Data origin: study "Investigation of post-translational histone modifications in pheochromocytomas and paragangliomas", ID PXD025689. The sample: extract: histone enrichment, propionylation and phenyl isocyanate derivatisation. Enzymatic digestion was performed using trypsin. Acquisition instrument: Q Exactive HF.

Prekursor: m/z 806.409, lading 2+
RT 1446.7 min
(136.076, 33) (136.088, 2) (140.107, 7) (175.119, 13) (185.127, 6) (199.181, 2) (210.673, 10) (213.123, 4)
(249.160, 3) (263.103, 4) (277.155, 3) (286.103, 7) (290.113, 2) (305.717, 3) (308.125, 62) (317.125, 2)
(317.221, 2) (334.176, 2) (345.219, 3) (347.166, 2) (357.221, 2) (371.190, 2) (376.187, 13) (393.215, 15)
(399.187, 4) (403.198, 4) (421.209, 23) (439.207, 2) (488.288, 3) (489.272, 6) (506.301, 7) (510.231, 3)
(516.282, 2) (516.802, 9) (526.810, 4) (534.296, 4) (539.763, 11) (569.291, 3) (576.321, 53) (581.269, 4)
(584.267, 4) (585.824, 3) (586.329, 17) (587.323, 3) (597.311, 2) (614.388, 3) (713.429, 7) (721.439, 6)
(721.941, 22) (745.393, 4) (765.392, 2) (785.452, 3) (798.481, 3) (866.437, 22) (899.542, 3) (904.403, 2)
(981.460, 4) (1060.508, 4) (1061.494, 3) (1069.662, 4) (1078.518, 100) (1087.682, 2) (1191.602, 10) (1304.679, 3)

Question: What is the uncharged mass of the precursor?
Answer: Multiplying (m/z − 1.00728) by 2 gives a neutral mass of 1610.803 Da.

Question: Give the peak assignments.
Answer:
y1 +R: 175.119
y3 +GD: 347.166
y4 +Y: 510.231
y5 +A: 581.269
y6 +K[+56.0262]: 765.392
y7 +T: 866.437
y8 +D: 981.460
y9 +P: 1078.518
y9 2+: 539.763
y10 +L: 1191.602
y11 +L: 1304.679
b3 +SGY: 308.125
b4 +L: 421.209
b5 +L: 534.296
y9-H2O: 1060.508
y9-NH3: 1061.494
b3-H2O: 290.113
b4-H2O: 403.198
a4: 393.215
a5: 506.301
int(YL-CO): 249.160
int(YL): 277.155
int(GYL): 334.176
int(PDTK[+56.0262]A): 569.291
imm Y: 136.076

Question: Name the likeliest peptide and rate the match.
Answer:
  SGYLLPDTK[+56.0262]AYGDR, 0.90